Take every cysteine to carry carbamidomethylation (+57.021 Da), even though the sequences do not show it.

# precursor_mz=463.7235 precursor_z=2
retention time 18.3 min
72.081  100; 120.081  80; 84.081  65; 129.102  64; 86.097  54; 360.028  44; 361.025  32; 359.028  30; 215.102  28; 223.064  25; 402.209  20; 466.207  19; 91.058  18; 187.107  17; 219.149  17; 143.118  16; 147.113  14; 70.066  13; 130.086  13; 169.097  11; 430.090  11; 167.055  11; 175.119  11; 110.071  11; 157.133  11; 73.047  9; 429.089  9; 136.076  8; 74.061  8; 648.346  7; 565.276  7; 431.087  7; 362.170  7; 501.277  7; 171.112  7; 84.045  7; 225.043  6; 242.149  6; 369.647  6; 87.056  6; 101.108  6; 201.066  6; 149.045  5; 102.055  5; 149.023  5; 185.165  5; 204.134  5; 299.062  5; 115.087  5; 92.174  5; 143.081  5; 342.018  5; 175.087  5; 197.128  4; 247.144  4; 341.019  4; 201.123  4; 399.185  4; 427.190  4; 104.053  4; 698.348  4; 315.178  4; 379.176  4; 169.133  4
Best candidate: VDFVSGM(ox)R (0.99)
Chemical formula: C39H63N11O13S
Theoretical neutral mass: 925.4328 Da
Matched intensity: 33%
Backbone bonds with an ion: 5 of 7
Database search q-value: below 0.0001
Organism: Aliivibrio salmonicida
Measured neutral mass: 925.432 Da
Peaks accounted for: 175.119: y_1 +R; 379.176: y_3 +GM(ox); 466.207: y_4 +S; 565.276: y_5 +V; 215.102: b_2 +VD; 362.170: b_3 +F; 315.178: y_3-CH4SO; 402.209: y_4-CH4SO; 501.277: y_5-CH4SO; 648.346: y_6-CH4SO; 187.107: a_2; 72.081: V immonium; 104.053: M immonium; 120.081: F immonium

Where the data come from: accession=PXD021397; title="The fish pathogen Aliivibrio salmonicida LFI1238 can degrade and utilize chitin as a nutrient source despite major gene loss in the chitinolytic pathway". Species sampled: Aliivibrio salmonicida LFI1238. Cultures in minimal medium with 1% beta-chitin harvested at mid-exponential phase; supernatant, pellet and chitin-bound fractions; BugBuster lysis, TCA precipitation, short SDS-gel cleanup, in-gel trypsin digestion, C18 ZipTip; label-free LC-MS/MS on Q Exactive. Cleaved with trypsin. The peptide ions were fragmented by HCD; the mass spectrometer was Q Exactive.